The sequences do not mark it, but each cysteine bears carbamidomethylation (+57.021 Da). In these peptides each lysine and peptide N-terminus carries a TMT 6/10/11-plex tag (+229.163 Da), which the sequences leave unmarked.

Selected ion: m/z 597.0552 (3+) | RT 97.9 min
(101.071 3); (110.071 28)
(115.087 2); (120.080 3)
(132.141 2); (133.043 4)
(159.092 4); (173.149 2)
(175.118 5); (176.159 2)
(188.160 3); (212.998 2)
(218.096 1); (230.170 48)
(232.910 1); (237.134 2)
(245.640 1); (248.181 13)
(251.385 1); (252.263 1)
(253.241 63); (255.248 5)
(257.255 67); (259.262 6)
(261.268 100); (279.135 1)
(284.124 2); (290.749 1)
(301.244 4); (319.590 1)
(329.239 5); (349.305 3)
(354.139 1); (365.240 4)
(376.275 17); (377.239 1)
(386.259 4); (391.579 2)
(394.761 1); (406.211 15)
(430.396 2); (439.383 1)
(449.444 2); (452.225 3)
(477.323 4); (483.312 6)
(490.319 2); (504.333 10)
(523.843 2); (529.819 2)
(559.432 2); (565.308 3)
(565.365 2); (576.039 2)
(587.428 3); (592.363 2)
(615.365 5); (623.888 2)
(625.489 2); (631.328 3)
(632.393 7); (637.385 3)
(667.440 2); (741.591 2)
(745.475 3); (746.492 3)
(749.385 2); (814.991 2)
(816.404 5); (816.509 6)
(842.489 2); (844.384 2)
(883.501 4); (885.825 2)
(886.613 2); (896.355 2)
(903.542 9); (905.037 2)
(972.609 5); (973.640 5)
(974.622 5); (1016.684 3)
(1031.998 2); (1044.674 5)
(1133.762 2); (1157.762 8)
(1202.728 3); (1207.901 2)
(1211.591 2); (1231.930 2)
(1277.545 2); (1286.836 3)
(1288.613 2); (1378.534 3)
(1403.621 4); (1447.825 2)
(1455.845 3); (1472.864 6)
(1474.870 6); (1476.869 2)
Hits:
#1 KISVSALQQK (probable)
Modified residues: only the fixed ones
Formula: C72[13C]12H148N17[15N]3O21
Mass error: -0.2 ppm
Protein match: Calponin-homology (CH) domain-containing protein (MGAL_10B092334B, A0A8B6CEG0)
Organism: Mytilus galloprovincialis
Measured neutral mass: 1788.144 Da
Order taken from the database: I2-V4
Fragment matches: 101.071 [imm(Q)] | 230.170 [tag ion] | 376.275 [y1] | 504.333 [y2] | 559.432 [a1] | 587.428 [b1] | 615.365 [y3-NH3] | 632.393 [y3] | 745.475 [y4] | 816.509 [y5] | 886.613 [b4] | 903.542 [y6] | 973.640 [b5] | 1016.684 [a6] | 1044.674 [b6] | 1157.762 [b7] | 1202.728 [y9]

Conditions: The sample was sourced from Mytilus galloprovincialis. Sample conditions: run type: fraction series; material: gills; mixed conditions: control, solvent control (acetone) and TDCPP 10 µg/L at 7 and 28 days; extract: high pH reversed-phase peptide fraction; fraction: fraction 8. The protein sample was treated with trypsin for digestion. Source instrument: LTQ Orbitrap Elite.